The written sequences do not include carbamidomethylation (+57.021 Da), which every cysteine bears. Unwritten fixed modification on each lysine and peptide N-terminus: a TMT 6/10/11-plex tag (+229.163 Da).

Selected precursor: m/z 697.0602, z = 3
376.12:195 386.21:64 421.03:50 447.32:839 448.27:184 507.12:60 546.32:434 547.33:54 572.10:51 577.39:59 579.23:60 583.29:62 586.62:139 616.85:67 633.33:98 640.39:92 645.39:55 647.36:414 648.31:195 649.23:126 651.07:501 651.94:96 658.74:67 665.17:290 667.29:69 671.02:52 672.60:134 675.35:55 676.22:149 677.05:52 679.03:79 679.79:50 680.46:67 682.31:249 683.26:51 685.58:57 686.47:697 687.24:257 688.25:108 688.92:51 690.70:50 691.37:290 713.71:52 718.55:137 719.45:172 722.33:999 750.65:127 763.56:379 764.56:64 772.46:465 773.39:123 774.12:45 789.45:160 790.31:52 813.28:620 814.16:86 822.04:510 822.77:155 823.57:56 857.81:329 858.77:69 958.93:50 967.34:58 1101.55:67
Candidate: RSTAPPSSSAEAATVAK (99%)
Mods: only the fixed ones
Formula: C83[13C]8H155N23[15N]2O30
Calculated mass: 2088.1581 Da
Explained intensity: 61%
Bond coverage: 9 of 16
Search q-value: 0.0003
Precursor neutral mass: 2088.159 Da
Ions assigned:
376.12 195 y1
386.21 64 b1
421.03 50 ?
447.32 839 y2
448.27 184 y2 iso1
507.12 60 ?
546.32 434 y3
547.33 54 y3 iso1
572.10 51 ?
577.39 59 ?
579.23 60 ?
583.29 62 ?
586.62 139 b10^2+
616.85 67 ?
633.33 98 ?
640.39 92 ?
645.39 55 b4
647.36 414 y4
648.31 195 y4 iso1
649.23 126 ?
651.07 501 b11^2+
651.94 96 ?
658.74 67 ?
665.17 290 ?
667.29 69 ?
671.02 52 ?
672.60 134 ?
675.35 55 ?
676.22 149 ?
677.05 52 ?
679.03 79 ?
679.79 50 ?
680.46 67 ?
682.31 249 ?
683.26 51 ?
685.58 57 ?
686.47 697 b12^2+
687.24 257 ?
688.25 108 ?
688.92 51 ?
690.70 50 ?
691.37 290 precursor-H2O^3+
713.71 52 ?
718.55 137 y5
719.45 172 ?
722.33 999 b13^2+
750.65 127 ?
763.56 379 b14-H2O^2+
764.56 64 ?
772.46 465 b14^2+
773.39 123 ?
774.12 45 ?
789.45 160 y6
790.31 52 y6 iso1
813.28 620 ?
814.16 86 ?
822.04 510 b15^2+
822.77 155 ?
823.57 56 ?
857.81 329 b16^2+
858.77 69 ?
958.93 50 ?
967.34 58 ?
1101.55 67 ?

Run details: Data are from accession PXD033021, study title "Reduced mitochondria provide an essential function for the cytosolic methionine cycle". Sample species: Paratrimastix pyriformis. Recorded for this sample: material: cells; tmt channels: differential centrifugation subcellular fractions (LOPIT). Proteolysis was carried out with trypsin. Spectra from Orbitrap Fusion, fragmentation method CID. Expect fragment mass errors of up to 0.5 m/z.